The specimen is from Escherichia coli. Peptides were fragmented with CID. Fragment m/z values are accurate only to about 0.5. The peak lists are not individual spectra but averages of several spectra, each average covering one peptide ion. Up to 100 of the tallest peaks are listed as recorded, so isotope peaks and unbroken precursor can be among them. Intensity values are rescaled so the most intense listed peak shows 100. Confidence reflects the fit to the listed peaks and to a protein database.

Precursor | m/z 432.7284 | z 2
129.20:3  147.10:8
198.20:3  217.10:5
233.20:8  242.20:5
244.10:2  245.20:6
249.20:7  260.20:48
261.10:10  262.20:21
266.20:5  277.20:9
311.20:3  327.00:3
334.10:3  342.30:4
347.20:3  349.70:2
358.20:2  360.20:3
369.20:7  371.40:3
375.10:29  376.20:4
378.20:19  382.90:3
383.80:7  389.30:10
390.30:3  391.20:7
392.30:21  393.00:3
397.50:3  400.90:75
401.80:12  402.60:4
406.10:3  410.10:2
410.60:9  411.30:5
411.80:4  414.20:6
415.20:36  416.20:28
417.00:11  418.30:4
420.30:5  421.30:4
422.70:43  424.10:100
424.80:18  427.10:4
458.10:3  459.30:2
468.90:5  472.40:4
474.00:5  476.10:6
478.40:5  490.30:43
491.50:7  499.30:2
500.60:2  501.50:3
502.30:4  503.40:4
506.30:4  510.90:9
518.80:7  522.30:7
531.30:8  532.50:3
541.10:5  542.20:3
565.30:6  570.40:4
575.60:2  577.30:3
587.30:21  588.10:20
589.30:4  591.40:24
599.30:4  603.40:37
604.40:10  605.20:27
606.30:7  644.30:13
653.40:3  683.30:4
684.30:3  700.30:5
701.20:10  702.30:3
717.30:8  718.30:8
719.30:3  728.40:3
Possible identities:
#1 M[Oxidation]NLTELK - 0.99
Modifications: oxidation on M1 | Monoisotopic mass: 863.4423 Da | Intensity explained: 38% | Protein's organism: Escherichia coli
Fragment matches:
| m/z | ion |
|---|---|
| 147.10 | y1 |
| 242.20 | y2-H2O |
| 244.10 | b2-H2O |
| 260.20 | y2 |
| 262.20 | b2 |
| 347.20 | a3 |
| 358.20 | b3-NH3 |
| 375.10 | b3 |
| 376.20 | b3 iso1 |
| 389.30 | y3 |
| 390.30 | y3 iso1 |
| 424.10 | precursor-H2O^2 |
| 490.30 | y4 |
| 587.30 | b5-H2O |
| 603.40 | y5 |
| 604.40 | y5 iso1 |
| 605.20 | b5 |
| 606.30 | b5 iso1 |
| 718.30 | b6 |
| 719.30 | b6 iso1 |